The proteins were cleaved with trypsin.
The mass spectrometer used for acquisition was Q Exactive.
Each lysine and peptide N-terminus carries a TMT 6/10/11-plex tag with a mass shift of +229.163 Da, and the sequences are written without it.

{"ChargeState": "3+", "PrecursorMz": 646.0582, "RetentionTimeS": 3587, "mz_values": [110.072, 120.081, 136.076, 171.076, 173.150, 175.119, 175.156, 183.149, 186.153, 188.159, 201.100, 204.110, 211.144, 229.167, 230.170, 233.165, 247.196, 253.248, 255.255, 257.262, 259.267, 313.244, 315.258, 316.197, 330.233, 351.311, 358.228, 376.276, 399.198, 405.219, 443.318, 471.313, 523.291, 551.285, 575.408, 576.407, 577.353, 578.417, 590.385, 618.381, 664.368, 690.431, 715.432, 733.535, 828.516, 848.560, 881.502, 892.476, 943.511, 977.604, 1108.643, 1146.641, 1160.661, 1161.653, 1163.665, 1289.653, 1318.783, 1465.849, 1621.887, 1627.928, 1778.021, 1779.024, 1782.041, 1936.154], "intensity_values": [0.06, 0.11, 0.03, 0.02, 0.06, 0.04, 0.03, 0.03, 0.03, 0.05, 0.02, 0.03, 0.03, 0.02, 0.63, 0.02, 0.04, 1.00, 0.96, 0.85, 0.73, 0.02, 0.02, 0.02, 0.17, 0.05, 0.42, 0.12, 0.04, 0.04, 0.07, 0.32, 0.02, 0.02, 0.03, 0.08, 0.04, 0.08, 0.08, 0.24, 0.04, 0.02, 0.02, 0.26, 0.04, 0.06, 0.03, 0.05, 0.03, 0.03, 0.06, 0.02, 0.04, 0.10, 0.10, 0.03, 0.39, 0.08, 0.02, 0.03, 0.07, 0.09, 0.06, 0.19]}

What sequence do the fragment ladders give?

Precursor m/z 646.0582 at 3+ works out to 1935.153 Da neutral mass.

y series, reading in from the C-terminus, initial value water plus a proton (19.018):
y1 376.276: +357.258 = K(+229.16)
y2 733.535: +357.259 = K(+229.16)
y3 848.560: +115.025 = D
y4 977.604: +129.044 = E
y5 1108.643: +131.039 = M
y7 1318.783: +210.140 = a gap that may be L/I + P (this step gives no order)
y8 1465.849: +147.066 = F
Difference between MH+ and the last y ion: 470.31 = a gap that may be L/I + Q, after taking off the terminal +229.16 (this step gives no order)

From the N-terminus, the b series, with one proton (1.007) as its origin:
b1 358.228: +357.221 = Q with the terminal +229.16
b2 471.313: +113.085 = L/I
b3 618.381: +147.068 = F
b4 715.432: +97.051 = P
b5 828.516: +113.084 = L/I

Answer: the peptide is QLFPLMEDKK, with calculated mass 1935.147 Da. The mass differences alone cannot distinguish L from I.

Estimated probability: 0.99
Fragment ions: 120.081 immonium F | 230.170 whole tag | 330.233 a1 | 358.228 b1 | 376.276 y1 | 443.318 a2 | 471.313 b2 | 590.385 a3 | 618.381 b3 | 715.432 b4 | 733.535 y2 | 828.516 b5 | 848.560 y3 | 943.511 int PLMEDK | 977.604 y4 | 1108.643 y5 | 1318.783 y7 | 1465.849 y8 | 1936.154 precursor